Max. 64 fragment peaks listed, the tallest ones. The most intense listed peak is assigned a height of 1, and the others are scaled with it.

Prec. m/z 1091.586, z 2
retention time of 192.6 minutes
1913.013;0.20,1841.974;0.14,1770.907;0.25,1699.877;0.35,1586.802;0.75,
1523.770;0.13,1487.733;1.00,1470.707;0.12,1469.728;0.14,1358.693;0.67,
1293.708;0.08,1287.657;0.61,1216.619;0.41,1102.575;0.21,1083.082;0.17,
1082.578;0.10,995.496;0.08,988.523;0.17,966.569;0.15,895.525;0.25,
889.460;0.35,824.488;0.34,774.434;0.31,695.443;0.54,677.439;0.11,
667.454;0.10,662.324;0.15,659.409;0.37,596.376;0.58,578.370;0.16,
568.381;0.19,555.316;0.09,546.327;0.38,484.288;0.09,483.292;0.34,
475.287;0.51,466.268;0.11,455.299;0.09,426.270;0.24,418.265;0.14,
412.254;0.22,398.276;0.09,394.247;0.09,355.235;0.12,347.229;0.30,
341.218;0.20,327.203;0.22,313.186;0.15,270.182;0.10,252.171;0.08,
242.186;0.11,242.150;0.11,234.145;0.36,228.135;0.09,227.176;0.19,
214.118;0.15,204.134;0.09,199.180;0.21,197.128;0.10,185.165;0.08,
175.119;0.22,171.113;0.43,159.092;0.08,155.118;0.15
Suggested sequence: [+42.0106]-KVAAALVEAANNVDDLAGALSK (fairly confident, 90%)
Modified residues: acetylation on the N-terminus
Chemical formula: C94H160N26O33
Theoretical neutral mass: 2181.1641 Da
Bonds covered: 20 of 21
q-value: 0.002
Labelled peaks:
234.15,y2
347.23,y3
418.27,y4
475.29,y5
546.33,y6
659.41,y7
774.43,y8
889.46,y9
988.52,y10
1102.58,y11
1216.62,y12
1287.66,y13
1358.69,y14
1487.73,y15
1586.80,y16
1699.88,y17
1770.91,y18
1841.97,y19
1913.01,y20
171.11,b1
270.18,b2
341.22,b3
412.25,b4
483.29,b5
596.38,b6
695.44,b7
824.49,b8
895.53,b9
966.57,b10
1293.71,b13
1523.77,b15
1469.73,y15-H2O
1470.71,y15-NH3
252.17,b2-H2O
394.25,b4-H2O
466.27,b5-NH3
578.37,b6-H2O
677.44,b7-H2O
242.19,a2
455.30,a5
568.38,a6
667.45,a7
1082.58,parent-H2O++
1083.08,parent-NH3++
214.12,internal NV
242.15,internal VAA
313.19,internal VAAA
327.20,internal AAAL
355.24,internal AALV

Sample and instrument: Material from Taeniopygia guttata was analysed. Gonads dounced in RIPA buffer, 150 µg protein run on NuPAGE gel, 4 molecular-weight fractions per sample, in-gel trypsin digestion, StageTip desalting; EASY-nLC 1200 C18 215-min gradient, Q Exactive HF Top20 DDA, MaxQuant LFQ. Sample details: run type: fraction series; extract: RIPA buffer protein extract, SDS-PAGE in-gel tryptic digest. Digestion was done with trypsin. Fragmentation mode: HCD.